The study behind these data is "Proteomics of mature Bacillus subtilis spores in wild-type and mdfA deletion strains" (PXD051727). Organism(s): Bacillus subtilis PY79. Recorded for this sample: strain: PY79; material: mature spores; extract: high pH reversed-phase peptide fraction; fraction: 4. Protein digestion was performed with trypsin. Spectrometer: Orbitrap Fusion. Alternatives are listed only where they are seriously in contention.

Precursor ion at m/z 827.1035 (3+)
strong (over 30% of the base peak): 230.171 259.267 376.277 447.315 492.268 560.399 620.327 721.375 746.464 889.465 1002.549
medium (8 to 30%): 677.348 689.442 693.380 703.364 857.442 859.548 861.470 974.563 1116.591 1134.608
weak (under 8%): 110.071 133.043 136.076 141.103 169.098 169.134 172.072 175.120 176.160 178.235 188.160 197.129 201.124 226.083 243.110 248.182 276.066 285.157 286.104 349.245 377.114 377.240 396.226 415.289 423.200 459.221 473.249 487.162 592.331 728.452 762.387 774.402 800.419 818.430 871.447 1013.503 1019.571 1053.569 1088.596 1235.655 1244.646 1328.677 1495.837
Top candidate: [+229.1629]-FDQTPALNQTC[+57.0215]DIGEIAK[+229.1629] (prob. 99%)
Modified residues: a TMT 6/10/11-plex tag on the N-terminus, carbamidomethylation on C11 and a TMT 6/10/11-plex tag on K18
Molecular formula: C102[13C]8H177N25[15N]2O35S
Precursor error: +2.3 ppm
Cleavages seen: 16 of 17
Protein: Ribonuclease J2 (rnjB, O31760)
Residues: 167-184
Species: Bacillus subtilis
Observed mass: 2478.289 Da
Order not fixed by the main ion series: C11-D12
Ions assigned: 721.38 (b4), 889.47 (b6), 746.46 (y5), 447.32 (y2), 230.17 (intact tag), 376.28 (y1), 1002.55 (b7), 620.33 (b3), 560.40 (y3), 492.27 (b2), 1116.59 (b8), 861.47 (a6), 693.38 (a4), 703.36 (b4-H2O), 689.44 (y4), 1134.61 (y8), 859.55 (y6), 276.07 (int C[+57.0215]D), 800.42 (b5-H2O), 1244.65 (b9), 243.11 (int NQ), 1235.66 (y9), 377.11 (int TC[+57.0215]D), 169.10 (int PA), 592.33 (a3), 871.45 (b6-H2O), 818.43 (b5), 377.24 (b1), 1328.68 (b10-NH3), 396.23 (int PALN), 728.45 (y5-H2O), 141.10 (int PA-CO), 1088.60 (a8), 349.25 (a1), 133.04 (imm(C(cam)))